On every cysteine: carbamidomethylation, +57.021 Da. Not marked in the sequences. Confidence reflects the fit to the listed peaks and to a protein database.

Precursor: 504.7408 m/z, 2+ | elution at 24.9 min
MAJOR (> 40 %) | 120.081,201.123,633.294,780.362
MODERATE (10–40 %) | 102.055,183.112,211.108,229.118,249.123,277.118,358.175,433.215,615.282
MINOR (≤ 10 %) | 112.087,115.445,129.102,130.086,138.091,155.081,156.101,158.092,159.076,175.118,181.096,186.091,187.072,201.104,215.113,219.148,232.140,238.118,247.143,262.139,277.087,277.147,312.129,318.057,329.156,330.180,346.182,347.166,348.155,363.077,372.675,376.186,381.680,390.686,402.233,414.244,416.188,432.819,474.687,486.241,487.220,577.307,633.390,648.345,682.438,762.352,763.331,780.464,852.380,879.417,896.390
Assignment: EVFEASNGR
Est. probability: 99%
Modifications: none
Precursor mass error: -0.2 ppm
Bonds covered: 6 of 8
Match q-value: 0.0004
Protein match: D-3-phosphoglycerate dehydrogenase (AXG93_1333s1150, A0A176WQX5)
Taxon: Marchantia polymorpha
Measured neutral mass: 1007.467 Da
Annotated peaks: y1 (175.118), y2 (232.140), y3 (346.182), y4 (433.215), y6 (633.294), y7 (780.362), y7(2+) (390.686), b2 (229.118), b3 (376.186), y1-NH3 (158.092), y2-NH3 (215.113), y3-NH3 (329.156), y4-NH3 (416.188), y5-H2O (486.241), y6-H2O (615.282), y7-H2O (762.352), y7-NH3 (763.331), y7-H2O(2+) (381.680), b2-H2O (211.108), b3-H2O (358.175), b4-H2O (487.220), a1 (102.055), a2 (201.123), internal-AS (159.076), internal-VF-CO (219.148), internal-VF (247.143), internal-FE-CO (249.123), internal-FE (277.118), internal-FEA (348.155), immonium R-NH3 (112.087), immonium F (120.081)

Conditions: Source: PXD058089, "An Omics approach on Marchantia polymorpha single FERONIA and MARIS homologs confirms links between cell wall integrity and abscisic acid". The sample under study is from Marchantia polymorpha. The enzyme used for digestion was trypsin. Acquisition: HCD on Q Exactive Plus.